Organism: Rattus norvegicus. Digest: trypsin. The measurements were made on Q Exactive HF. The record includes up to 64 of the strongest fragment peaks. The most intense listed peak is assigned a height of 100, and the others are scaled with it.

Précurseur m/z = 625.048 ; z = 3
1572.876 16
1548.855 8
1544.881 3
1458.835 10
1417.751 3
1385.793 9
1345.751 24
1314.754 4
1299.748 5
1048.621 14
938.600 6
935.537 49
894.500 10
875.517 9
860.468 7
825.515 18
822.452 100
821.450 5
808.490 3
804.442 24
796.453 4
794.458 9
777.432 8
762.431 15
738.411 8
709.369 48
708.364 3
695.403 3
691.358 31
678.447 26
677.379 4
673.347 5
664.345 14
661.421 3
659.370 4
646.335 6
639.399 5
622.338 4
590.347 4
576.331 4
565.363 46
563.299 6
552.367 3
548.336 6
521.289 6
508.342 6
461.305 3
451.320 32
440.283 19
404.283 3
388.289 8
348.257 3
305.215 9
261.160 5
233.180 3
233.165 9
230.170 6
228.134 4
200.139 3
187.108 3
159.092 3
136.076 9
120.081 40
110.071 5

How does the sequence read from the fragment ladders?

The precursor at m/z 625.048 with charge 3+ has a neutral mass of 1872.122 Da.

Stepping through the y ions from the C-terminus, beginning from water plus a proton (19.018):
y1 451.320: +432.302 = K(+304.21)
y2 565.363: +114.043 = N
y3 678.447: +113.084 = L/I
y4 825.515: +147.068 = F
y5 938.600: +113.085 = L/I
End of the y ladder to MH+: 934.53 = an unread stretch

b-ion series, N-terminus onward, starting at 1.007 (a proton):
b2 521.289: +520.282 = a mass that would fit D + T, or E + S, after taking off the terminal +304.21
b3 622.338: +101.049 = T
b4 709.369: +87.031 = S
b5 822.452: +113.083 = L/I
b6 935.537: +113.085 = L/I
b7 1048.621: +113.084 = L/I

Putting the steps together: [520.282 Da]TSLLLFLNK(+304.21). This is not a full sequence. Read L as L or I.

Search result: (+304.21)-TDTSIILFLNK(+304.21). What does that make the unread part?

Gap 520.282 -> (+304.21)-TD (520.282)
Whole peptide: calculated 1872.122 Da, measured 1872.122.

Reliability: 99%
Labelled peaks:
mz,ion
120.081,immonium F
200.139,internal LN-CO
228.134,internal LN
233.165,internal LF-CO
261.160,internal LF
305.215,cleaved tag
451.320,y_1
521.289,b_2
548.336,y_2-NH3
565.363,y_2
622.338,b_3
661.421,y_3-NH3
678.447,y_3
691.358,b_4-H2O
709.369,b_4
794.458,a_5
804.442,b_5-H2O
808.490,y_4-NH3
822.452,b_5
825.515,y_4
935.537,b_6
938.600,y_5
1048.621,b_7